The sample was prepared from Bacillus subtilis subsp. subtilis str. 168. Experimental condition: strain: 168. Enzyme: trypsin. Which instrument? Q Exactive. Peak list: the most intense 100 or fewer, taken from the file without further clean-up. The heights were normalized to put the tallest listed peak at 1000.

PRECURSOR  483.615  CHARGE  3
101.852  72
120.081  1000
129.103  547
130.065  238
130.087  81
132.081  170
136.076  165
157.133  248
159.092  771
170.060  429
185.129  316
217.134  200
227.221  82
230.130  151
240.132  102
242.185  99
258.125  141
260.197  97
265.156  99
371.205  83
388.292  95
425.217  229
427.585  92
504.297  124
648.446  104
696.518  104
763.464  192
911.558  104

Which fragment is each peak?
260.197 y2 | 388.292 y3 | 648.446 y5 | 763.464 y6 | 504.297 y8++ | 258.125 b2 | 371.205 b3 | 129.103 y1-H2O | 130.087 y1-NH3 | 242.185 y2-H2O | 230.130 a2 | 157.133 internal AL-CO | 185.129 internal AL | 120.081 Imm-F | 159.092 Imm-W

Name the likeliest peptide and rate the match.
1. WALAPFDFLKLK (99%)

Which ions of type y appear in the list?
y2, y3, y5, y6 and y8.

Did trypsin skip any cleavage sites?
1 altogether: after K10.

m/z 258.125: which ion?
The peak at m/z 258.125 belongs to b2, i.e. the first 2 residues (WA), charge 1+.